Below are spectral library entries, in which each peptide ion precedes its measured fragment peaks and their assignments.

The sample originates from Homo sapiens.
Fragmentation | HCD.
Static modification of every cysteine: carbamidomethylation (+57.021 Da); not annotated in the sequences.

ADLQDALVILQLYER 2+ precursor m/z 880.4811
129.102 310
130.065 62
136.076 644 Y immonium
147.112 68
155.082 230
157.097 76
157.134 56
159.092 74
165.102 61
175.088 51
175.119 266 y1
185.166 58
187.071 72 b2
197.127 56
201.123 92 int DL-CO
213.173 69
214.119 49
215.139 46
218.151 54
228.134 94
229.118 65 int DL
235.108 89
240.097 212
242.150 200 int LQ
244.092 79 int QD
246.156 176
258.108 195
276.134 208
288.084 47
300.156 170 b3
304.127 53
304.161 61 y2
311.171 165
315.131 77 int QDA
322.142 46
325.187 192
331.231 77
339.165 171
339.203 50
356.192 50
357.178 69 int DLQ
363.168 84
371.191 164
396.263 76
411.189 51 b4-NH3
421.211 71
424.255 204
430.298 56
467.225 186 y3
481.277 49
486.213 50
498.304 512
543.238 49 b5
569.307 104
580.313 90 y4
591.326 52
596.268 219 b6-H2O
597.253 60 b6-NH3
605.331 47
609.338 57
614.281 75 b6
637.368 54
646.339 71
653.357 50
664.391 172
673.306 51
680.406 95
682.382 222
692.339 56
708.375 356 y5
709.413 51
727.358 76 b7
751.435 352
767.356 57
821.451 337 y6
864.518 374
865.511 75
887.474 63
908.458 95
934.536 999 y7
949.548 54
958.530 61
965.007 66
965.507 234
977.981 56
1021.551 72
1022.549 186
1033.604 881 y8
1039.525 73
1086.562 100
1098.623 311
1141.578 55
1146.692 608 y9
1205.683 57
1214.657 67
1217.723 298 y10
1268.526 53
1286.681 54
1332.751 477 y11
1458.712 55
Assignment confidence: 99%